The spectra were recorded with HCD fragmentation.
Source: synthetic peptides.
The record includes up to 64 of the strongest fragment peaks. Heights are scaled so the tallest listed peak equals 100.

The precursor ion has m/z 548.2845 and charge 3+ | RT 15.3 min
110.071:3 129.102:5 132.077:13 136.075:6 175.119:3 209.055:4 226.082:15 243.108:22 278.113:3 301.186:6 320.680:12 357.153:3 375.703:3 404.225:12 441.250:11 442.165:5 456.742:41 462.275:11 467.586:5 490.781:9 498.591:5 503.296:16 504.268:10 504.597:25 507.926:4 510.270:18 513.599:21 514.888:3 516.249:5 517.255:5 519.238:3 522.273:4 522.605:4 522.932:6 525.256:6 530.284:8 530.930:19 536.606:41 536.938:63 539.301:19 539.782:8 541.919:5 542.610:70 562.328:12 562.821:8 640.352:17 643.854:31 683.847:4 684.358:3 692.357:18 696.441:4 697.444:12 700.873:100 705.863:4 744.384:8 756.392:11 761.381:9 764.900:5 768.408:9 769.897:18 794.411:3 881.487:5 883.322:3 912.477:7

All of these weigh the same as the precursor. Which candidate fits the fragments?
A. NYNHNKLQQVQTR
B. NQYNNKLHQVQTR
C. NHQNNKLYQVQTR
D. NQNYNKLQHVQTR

D: NQNYNKLQHVQTR.

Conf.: confident, 99%
Identified fragments:
175.119 y1
404.225 y3
503.296 y4
640.352 y5
320.680 y5²⁺
768.408 y6
881.487 y7
441.250 y7²⁺
562.328 y9²⁺
643.854 y10²⁺
700.873 y11²⁺
467.586 y11³⁺
764.900 y12²⁺
510.270 y12³⁺
243.108 b2
357.153 b3
375.703 y6-H2O²⁺
692.357 y11-NH3²⁺
756.392 y12-NH3²⁺
226.082 b2-NH3
542.610 precursor-NH3³⁺
278.113 internal-NY
110.071 imm(H)
136.075 imm(Y)